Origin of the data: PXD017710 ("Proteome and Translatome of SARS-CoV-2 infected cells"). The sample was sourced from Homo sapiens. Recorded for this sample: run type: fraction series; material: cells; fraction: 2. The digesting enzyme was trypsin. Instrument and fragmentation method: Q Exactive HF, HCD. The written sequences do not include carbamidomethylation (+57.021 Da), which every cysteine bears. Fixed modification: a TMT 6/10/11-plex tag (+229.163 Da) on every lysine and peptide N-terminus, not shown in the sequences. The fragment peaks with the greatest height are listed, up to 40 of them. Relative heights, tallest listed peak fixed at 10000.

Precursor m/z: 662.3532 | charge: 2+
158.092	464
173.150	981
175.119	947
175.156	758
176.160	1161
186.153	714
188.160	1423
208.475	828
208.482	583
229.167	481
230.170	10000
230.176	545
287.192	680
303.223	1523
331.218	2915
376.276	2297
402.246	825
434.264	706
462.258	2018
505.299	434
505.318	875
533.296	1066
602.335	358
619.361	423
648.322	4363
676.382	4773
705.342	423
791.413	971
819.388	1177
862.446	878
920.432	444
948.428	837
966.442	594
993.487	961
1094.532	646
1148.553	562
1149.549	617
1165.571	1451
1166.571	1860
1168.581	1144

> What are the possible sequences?
TMADGNEK [secure]

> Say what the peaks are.
  230.170 tag ion
  303.223 a1
  331.218 b1
  376.276 y1
  434.264 a2
  462.258 b2
  505.299 a3
  505.318 y2
  533.296 b3
  602.335 y3-NH3
  619.361 y3
  648.322 b4
  676.382 y4
  705.342 b5
  791.413 y5
  819.388 b6
  862.446 y6
  920.432 a7
  948.428 b7
  993.487 y7